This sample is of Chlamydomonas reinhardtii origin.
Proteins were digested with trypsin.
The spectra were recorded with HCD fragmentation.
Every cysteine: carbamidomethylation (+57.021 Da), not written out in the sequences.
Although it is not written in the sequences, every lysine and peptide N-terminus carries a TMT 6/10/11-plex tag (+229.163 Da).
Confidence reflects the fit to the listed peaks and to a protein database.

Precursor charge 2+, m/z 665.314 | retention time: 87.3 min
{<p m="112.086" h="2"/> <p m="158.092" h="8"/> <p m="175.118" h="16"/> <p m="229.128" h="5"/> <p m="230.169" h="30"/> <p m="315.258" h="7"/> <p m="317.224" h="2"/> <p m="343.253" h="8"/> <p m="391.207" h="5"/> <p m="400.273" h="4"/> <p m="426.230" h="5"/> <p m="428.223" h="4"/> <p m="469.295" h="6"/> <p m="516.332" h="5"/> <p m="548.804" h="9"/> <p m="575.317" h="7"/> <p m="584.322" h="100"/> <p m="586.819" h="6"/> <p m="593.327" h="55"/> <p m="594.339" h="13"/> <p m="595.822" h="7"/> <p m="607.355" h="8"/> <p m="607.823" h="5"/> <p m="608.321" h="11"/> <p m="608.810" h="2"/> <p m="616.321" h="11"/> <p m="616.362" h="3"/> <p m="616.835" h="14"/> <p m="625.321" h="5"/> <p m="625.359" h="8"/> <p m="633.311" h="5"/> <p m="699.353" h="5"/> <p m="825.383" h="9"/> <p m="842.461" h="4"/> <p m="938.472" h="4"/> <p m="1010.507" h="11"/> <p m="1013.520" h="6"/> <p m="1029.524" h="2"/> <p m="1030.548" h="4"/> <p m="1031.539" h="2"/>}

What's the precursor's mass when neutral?
The expression (m/z − 1.00728) × 2 evaluates to 1328.613 Da.

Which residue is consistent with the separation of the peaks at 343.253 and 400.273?
Observed difference: 57.020. Matching residue: glycine (G). Residue mass: 57.021.

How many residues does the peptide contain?
Peptide length = 10 residues.

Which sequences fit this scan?
LGS(ph)M(ox)NQGAAR
Conf.: 0.99
Also possible: none close

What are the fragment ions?
112.086 imm(R-NH3) | 158.092 y1-NH3+ | 175.118 y1+ | 229.128 y2-NH3+ | 230.169 tag ion | 315.258 a1+ | 343.253 b1+ | 400.273 b2+ | 469.295 b3-H3PO4+ | 616.321 y6+ | 633.311 precursor-CH4SO++ | 699.353 y7-CH4SO+

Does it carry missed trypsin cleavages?
No site was missed.

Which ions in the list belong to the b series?
b1 and b2.

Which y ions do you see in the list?
y1 and y6.

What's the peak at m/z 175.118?
Peak at m/z 175.118, assigned y1+: the last residue (R), charge 1+.